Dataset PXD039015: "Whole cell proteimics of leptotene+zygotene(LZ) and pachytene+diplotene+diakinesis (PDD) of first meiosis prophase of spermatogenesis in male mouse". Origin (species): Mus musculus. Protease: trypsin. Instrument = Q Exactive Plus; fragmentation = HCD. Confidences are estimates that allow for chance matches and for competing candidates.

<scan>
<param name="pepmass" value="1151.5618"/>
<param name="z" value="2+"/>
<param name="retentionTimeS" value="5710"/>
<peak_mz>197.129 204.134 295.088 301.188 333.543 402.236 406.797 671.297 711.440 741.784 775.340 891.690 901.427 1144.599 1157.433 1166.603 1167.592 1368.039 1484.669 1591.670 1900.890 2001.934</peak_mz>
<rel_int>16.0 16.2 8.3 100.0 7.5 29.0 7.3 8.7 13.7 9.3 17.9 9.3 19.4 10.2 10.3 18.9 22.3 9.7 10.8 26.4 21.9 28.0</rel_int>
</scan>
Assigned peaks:
| m/z | ion |
|---|---|
| 204.134 | y2 +GK |
| 301.188 | y3 +P |
| 402.236 | y4 +T |
| 711.440 | y7 +PVL |
| 1144.599 | y12 |
| 775.340 | b6 |
| 1591.670 | b15 |
| 1900.890 | b18 +PVL |
| 2001.934 | b19 +T |
| 197.129 | int PV |
Sequences that fit: {"SRWDETPASQMGGSTPVLTPGK": "90%"}
Modifications: none
Chemical formula: C98H156N28O34S
Precursor mass error: +1.3 ppm
Matched intensity: 66%
Backbone bonds with an ion: 6 of 21
Order not fixed by the main ion series: S1-T6, P7-Q10, M11-T15, P16-L18, G21-K22